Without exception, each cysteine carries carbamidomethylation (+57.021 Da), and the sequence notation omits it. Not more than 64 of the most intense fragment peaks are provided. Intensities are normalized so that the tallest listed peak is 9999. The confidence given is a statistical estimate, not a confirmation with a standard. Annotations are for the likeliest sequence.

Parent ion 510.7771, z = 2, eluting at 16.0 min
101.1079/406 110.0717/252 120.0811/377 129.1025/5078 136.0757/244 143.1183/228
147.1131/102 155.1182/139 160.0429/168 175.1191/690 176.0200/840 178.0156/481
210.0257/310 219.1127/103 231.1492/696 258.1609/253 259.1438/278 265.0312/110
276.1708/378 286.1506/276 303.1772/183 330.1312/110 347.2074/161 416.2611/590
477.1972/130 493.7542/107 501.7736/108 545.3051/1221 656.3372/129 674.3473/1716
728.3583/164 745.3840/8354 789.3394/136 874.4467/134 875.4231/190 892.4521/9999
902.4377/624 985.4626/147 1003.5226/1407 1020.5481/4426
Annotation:
175.1191  y1 +R
303.1772  y2 +Q
416.2611  y3 +I
545.3051  y4 +E
674.3473  y5 +E
745.3840  y6 +A
892.4521  y7 +F
276.1708  b2 +KF
347.2074  b3 +A
286.1506  y2-NH3
656.3372  y5-H2O
728.3583  y6-NH3
874.4467  y7-H2O
875.4231  y7-NH3
258.1609  b2-H2O
259.1438  b2-NH3
101.1079  a1
501.7736  precursor-H2O(2+)
1020.5481  precursor
219.1127  int(FA)
330.1312  int(AEE)
477.1972  int(FAEE)
120.0811  F immonium
Candidate peptides: {"KFAEEIQR": "near certain, 99%"}
Modified residues: none; Molecular formula: C45H73N13O14; Calculated mass: 1019.5400 Da; Explained intensity: 73%; Cleavages seen: 7 of 7; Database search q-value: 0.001; Taxon: Acanthamoeba castellanii; Peptide ends: one end was not made by the enzyme

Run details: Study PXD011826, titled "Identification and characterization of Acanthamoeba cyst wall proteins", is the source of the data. The sample is from Acanthamoeba castellanii str. Neff. Experimental condition: strain: Neff; material: purified mature cyst walls. Digestion of the proteins employed trypsin.